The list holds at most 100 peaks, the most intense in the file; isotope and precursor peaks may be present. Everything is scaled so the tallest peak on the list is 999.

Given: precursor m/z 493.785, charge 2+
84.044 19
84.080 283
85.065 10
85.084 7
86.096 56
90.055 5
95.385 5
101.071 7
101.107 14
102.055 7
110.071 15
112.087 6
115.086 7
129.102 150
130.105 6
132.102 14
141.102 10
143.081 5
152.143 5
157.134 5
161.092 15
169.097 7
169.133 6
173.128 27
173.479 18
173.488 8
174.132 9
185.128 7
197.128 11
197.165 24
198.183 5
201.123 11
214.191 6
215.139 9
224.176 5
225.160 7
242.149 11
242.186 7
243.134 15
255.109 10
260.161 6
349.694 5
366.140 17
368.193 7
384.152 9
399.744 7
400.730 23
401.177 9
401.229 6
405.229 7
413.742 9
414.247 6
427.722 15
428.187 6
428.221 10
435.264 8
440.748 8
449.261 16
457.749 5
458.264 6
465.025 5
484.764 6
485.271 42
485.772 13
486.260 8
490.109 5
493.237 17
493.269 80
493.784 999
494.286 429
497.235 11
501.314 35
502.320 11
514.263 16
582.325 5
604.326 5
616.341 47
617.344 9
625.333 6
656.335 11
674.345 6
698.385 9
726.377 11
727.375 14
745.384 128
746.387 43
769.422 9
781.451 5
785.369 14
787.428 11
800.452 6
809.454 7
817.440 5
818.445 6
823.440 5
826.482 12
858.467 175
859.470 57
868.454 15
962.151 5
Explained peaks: 90.055: y1+; 161.092: y2+; 501.314: y5+; 616.341: y6+; 745.384: y7+; 858.467: y8+; 242.186: b2+; 486.260: b4+; 826.482: b7+; 413.742: b7++; 449.261: b8++; 143.081: y2-H2O+; 727.375: y7-H2O+; 224.176: b2-H2O+; 225.160: b2-NH3+; 625.333: b5-NH3+; 809.454: b7-NH3+; 405.229: b7-NH3++; 440.748: b8-NH3++; 101.107: a1+; 214.191: a2+; 458.264: a4+; 485.271: parent-NH3++; 493.784: parent++; 401.177: int(EDR); 514.263: int(LEDR); 84.044: immonium E-H2O; 84.080: immonium K-NH3; 86.096: immonium L/I; 102.055: immonium E; 112.087: immonium R-NH3; 85.084: immonium K-NH3 isotope; 414.247: b7++ isotope; 485.772: parent-NH3++ isotope; 494.286: parent++ isotope; 502.320: y5+ isotope; 617.344: y6+ isotope; 746.387: y7+ isotope; 859.470: y8+ isotope
Leading candidate: KLEDRLAAA
Match probability: 0.99
Share of listed intensity explained: 76% | Bond coverage: 6 of 8 | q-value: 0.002 | Source protein: Splicing factor, suppressor of white-apricot homolog (SFSWAP, Q12872) | Protein's organism: Homo sapiens | Residues the ladder does not order: R5-A7

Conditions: The sample derives from Homo sapiens. The sample: run type: fraction series; strain: SK-N-MC expressing HLA-A*02:01; material: cells; health: Ewing sarcoma; treatment: interferon gamma; dose: 100 IU/mL; time: 24 h; extract: HLA class I peptides (bb7.2 immunoprecipitation); fraction: 3. Take into account that no protease digestion was applied to these peptides. Instrument: Orbitrap Fusion, HCD.